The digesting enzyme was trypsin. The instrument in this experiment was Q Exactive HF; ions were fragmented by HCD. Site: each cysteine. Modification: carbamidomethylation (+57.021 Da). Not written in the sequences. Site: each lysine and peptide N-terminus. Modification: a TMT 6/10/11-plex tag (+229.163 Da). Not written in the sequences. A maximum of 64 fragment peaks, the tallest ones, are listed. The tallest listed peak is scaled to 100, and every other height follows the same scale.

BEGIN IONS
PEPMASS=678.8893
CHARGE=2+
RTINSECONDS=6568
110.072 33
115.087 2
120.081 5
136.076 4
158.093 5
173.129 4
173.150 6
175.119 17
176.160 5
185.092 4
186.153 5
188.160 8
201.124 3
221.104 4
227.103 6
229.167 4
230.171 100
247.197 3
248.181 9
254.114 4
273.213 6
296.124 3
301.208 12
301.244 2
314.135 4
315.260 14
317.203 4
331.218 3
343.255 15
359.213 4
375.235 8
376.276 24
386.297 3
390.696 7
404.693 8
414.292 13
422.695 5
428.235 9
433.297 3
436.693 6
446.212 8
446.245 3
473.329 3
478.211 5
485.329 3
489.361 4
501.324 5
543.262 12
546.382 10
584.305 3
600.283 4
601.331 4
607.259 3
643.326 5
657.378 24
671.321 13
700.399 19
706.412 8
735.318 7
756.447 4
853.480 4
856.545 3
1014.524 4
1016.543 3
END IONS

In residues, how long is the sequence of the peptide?
A total of 11 residues.

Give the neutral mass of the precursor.
The m/z less the proton mass (1.00728), all multiplied by 2, is 1355.764 Da.

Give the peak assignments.
tag ion 230.17
b5 657.38
y6 700.40
y1 175.12
b1 343.26
a1 315.26
b2 414.29
y3 375.24
y1-NH3 158.09
y5 601.33
b6 756.45
y10 1014.52
internal PES 314.14
a2 386.30
y5-NH3 584.31
internal PES-H2O 296.12
b3 485.33

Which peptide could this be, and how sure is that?
IAAGDVPESLR (almost certain, 99%)